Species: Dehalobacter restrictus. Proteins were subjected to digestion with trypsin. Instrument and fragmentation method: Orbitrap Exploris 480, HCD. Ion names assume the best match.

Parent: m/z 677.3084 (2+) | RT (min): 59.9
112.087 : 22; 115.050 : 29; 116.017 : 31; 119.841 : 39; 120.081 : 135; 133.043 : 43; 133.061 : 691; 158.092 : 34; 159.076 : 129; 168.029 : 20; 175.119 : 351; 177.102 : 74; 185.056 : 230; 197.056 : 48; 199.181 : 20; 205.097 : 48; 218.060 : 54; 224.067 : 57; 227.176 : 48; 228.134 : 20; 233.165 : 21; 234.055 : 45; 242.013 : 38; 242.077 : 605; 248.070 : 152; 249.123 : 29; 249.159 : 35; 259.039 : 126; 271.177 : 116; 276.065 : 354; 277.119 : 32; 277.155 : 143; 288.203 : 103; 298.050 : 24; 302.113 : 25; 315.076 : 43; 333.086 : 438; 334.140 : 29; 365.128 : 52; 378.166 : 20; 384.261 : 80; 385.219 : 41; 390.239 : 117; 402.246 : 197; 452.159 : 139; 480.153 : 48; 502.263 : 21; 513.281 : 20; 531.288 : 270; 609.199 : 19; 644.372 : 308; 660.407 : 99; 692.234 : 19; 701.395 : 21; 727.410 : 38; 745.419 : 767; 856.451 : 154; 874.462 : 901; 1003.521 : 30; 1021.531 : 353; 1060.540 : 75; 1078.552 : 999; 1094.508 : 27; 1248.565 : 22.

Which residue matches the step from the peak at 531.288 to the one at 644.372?
The difference is 113.084, which corresponds to leucine or isoleucine (L/I), residue mass 113.084.

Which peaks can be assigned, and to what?
1078.552 is y9 | 874.462 is y7 | 745.419 is y6 | 333.086 is b3 | 276.065 is b2 | 1021.531 is y8 | 175.119 is y1 | 644.372 is y5 | 531.288 is y4 | 402.246 is y3 | 856.451 is y7-H2O | 248.070 is a2 | 452.159 is a4 | 120.081 is immonium F | 271.177 is y2-NH3 | 288.203 is y2 | 1060.540 is y9-H2O | 177.102 is internal GF-CO | 218.060 is internal C[+57.0215]G | 365.128 is internal C[+57.0215]GF | 205.097 is internal GF | 480.153 is b4 | 133.043 is immonium C(cam) | 315.076 is b3-H2O | 385.219 is y3-NH3 | 727.410 is y6-H2O | 158.092 is y1-NH3 | 277.119 is internal FE | 1003.521 is y8-H2O | 249.123 is internal FE-CO | 334.140 is internal GFE | 112.087 is immonium R-NH3 | 502.263 is y8-H2O++ | 513.281 is y4-H2O | 228.134 is internal NI | 378.166 is internal FET | 609.199 is b5 | 692.234 is b6-H2O

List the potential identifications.
DC[+57.0215]GFETLENIR
Match confidence: confident
Other candidates: none found

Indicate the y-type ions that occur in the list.
y1, y2, y3, y4, y5, y6, y7, y8 and y9.